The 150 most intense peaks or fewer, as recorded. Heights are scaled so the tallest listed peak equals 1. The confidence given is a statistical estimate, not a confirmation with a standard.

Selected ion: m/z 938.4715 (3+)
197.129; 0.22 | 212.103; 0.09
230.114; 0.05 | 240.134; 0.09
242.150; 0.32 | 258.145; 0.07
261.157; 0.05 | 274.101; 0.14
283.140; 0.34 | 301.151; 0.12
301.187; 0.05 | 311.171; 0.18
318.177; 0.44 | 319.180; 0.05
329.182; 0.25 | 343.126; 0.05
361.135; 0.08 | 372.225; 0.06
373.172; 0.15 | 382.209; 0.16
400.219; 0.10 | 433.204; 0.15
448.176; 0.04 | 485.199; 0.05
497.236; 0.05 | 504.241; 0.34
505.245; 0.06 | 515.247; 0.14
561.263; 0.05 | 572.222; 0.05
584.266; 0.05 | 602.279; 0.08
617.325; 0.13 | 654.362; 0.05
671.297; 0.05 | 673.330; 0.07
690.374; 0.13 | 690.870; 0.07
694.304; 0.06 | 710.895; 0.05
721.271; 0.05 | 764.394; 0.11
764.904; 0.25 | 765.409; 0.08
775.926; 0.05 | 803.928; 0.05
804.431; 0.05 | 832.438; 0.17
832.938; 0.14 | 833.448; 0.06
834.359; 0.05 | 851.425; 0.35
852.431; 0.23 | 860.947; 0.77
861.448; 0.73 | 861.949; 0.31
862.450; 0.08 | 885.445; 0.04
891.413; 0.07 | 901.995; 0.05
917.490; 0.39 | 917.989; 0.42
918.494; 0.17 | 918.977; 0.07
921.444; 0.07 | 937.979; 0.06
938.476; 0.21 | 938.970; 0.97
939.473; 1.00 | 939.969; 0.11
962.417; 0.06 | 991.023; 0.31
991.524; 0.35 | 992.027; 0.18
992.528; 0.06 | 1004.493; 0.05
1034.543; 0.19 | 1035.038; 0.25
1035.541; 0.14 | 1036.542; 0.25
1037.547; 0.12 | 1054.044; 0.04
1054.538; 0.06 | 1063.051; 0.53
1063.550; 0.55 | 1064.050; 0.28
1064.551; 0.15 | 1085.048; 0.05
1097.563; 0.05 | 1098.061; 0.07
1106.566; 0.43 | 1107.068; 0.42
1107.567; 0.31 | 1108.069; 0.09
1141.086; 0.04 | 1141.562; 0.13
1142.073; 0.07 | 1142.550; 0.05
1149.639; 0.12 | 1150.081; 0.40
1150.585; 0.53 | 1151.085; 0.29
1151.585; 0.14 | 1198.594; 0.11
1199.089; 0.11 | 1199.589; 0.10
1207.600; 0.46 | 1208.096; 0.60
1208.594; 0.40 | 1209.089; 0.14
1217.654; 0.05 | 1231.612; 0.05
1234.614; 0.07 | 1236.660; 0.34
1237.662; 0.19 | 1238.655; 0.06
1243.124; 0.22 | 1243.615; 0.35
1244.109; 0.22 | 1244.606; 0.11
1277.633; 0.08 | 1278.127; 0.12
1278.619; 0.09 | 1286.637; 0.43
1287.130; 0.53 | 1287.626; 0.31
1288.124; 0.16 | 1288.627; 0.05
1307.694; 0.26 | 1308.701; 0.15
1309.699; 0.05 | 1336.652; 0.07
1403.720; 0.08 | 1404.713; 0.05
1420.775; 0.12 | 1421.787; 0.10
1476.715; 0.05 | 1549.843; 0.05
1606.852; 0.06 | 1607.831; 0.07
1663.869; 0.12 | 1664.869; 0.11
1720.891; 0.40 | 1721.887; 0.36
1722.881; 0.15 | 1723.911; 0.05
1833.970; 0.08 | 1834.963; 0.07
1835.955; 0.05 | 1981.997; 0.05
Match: AAVSADSSGSFIGGGELASLK[Carbamidomethyl]SFIADGNK (90%)
Calculated mass: 2812.3879 Da; Precursor mass error: +1.7 ppm; Bond coverage: 24 of 28; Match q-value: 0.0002; Residues the ladder does not order: A1-V3, G15-E16, N28-K29
Marked peaks: 240.134 (internal AVS-H2O), 242.150 (b3), 258.145 (internal AVS), 261.157 (y2), 274.101 (internal SAD), 301.151 (y3-NH3), 301.187 (a4), 311.171 (b4-H2O), 318.177 (y3), 319.180 (y3 isotope), 329.182 (b4), 361.135 (internal SADS), 372.225 (a5), 373.172 (internal VSAD), 382.209 (b5-H2O), 400.219 (b5), 433.204 (y4), 497.236 (b6-H2O), 504.241 (y5), 505.245 (y5 isotope), 515.247 (b6), 584.266 (b7-H2O), 602.279 (b7), 617.325 (y6), 671.297 (b8-H2O), 710.895 (y13^2+), 764.394 (y7), 803.928 (y15^2+), 804.431 (y15^2+ isotope), 832.438 (y16^2+), 832.938 (y16^2+ isotope), 851.425 (y8), 852.431 (y8 isotope), 860.947 (y17^2+), 861.448 (y17^2+ isotope), 861.949 (y17^2+ 2nd isotope), 862.450 (y17^2+ 3rd isotope), 917.490 (y18^2+), 917.989 (y18^2+ isotope), 918.494 (y18^2+ 2nd isotope), 938.476 (prec^3+), 962.417 (b11-H2O), 991.023 (y19^2+), 991.524 (y19^2+ isotope), 992.027 (y19^2+ 2nd isotope), 992.528 (y19^2+ 3rd isotope), 1034.543 (y20^2+), 1035.038 (y20^2+ isotope), 1035.541 (y20^2+ 2nd isotope), 1036.542 (y9), 1037.547 (y9 isotope), 1054.044 (y21-H2O^2+), 1054.538 (y21-H2O^2+ isotope), 1063.051 (y21^2+), 1063.550 (y21^2+ isotope), 1064.050 (y21^2+ 2nd isotope), 1064.551 (y21^2+ 3rd isotope), 1097.563 (y22-H2O^2+), 1098.061 (y22-H2O^2+ isotope), 1106.566 (y22^2+), 1107.068 (y22^2+ isotope), 1107.567 (y22^2+ 2nd isotope), 1108.069 (y22^2+ 3rd isotope), 1141.086 (y23-H2O^2+), 1141.562 (y23-NH3^2+), 1142.073 (y23-NH3^2+ isotope), 1149.639 (y10), 1150.081 (y23^2+), 1150.585 (y23^2+ isotope), 1151.085 (y23^2+ 2nd isotope), 1151.585 (y23^2+ 3rd isotope), 1198.594 (y24-H2O^2+), 1199.089 (y24-H2O^2+ isotope), 1199.589 (y24-H2O^2+ 2nd isotope), 1207.600 (y24^2+), 1208.096 (y24^2+ isotope), 1208.594 (y24^2+ 2nd isotope), 1209.089 (y24^2+ 3rd isotope), 1234.614 (y25-NH3^2+), 1236.660 (y11), 1237.662 (y11 isotope), 1238.655 (y11 2nd isotope), 1243.124 (y25^2+), 1243.615 (y25^2+ isotope), 1244.109 (y25^2+ 2nd isotope), 1244.606 (y25^2+ 3rd isotope), 1277.633 (y26-H2O^2+), 1278.127 (y26-H2O^2+ isotope), 1278.619 (y26-H2O^2+ 2nd isotope), 1286.637 (y26^2+), 1287.130 (y26^2+ isotope), 1287.626 (y26^2+ 2nd isotope), 1288.124 (y26^2+ 3rd isotope), 1307.694 (y12), 1308.701 (y12 isotope), 1309.699 (y12 2nd isotope), 1420.775 (y13), 1421.787 (y13 isotope), 1606.852 (y15), 1663.869 (y16), 1664.869 (y16 isotope), 1720.891 (y17), 1721.887 (y17 isotope), 1722.881 (y17 2nd isotope), 1833.970 (y18), 1834.963 (y18 isotope), 1835.955 (y18 2nd isotope)

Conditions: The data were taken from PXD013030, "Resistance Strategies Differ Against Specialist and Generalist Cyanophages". Sample details: organism: Synechococcus; treatment: cyanophage infection. Proteins were proteolysed with trypsin. Data were collected with HCD fragmentation on Q Exactive.